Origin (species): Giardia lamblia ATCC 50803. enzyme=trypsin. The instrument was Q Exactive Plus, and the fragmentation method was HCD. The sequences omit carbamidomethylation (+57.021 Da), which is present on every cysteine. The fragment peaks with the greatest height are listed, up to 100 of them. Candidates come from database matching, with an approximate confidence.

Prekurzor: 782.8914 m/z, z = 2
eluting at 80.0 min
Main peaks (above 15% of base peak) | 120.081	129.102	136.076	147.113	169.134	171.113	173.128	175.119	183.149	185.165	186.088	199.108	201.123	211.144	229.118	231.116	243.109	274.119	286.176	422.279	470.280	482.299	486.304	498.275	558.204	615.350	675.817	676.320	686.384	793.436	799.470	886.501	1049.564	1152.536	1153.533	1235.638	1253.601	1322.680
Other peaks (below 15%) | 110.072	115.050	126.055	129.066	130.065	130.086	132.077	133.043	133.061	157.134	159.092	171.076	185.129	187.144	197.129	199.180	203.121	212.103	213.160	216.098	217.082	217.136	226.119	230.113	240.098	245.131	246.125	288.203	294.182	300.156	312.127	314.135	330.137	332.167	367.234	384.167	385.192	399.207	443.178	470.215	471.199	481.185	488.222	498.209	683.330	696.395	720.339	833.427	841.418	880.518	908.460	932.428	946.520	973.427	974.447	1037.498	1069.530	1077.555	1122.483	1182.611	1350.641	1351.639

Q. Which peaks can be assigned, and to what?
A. 115.050 b2 | 136.076 immonium Y | 159.092 immonium W | 175.119 y1 | 243.109 b3 | 288.203 y2 | 312.127 b4-H2O | 330.137 b4 | 486.304 y4 | 498.209 b5-H2O | 615.350 y5 | 686.384 y6 | 799.470 y7 | 886.501 y8 | 932.428 b9-H2O | 1049.564 y9 | 1235.638 y10 | 1322.680 y11

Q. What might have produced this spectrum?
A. GGQSWYSLAEPTLR, almost certain

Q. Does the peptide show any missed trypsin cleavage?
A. Zero missed sites.

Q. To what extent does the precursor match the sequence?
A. Error +0.1 ppm vs. calculated m/z 782.8914.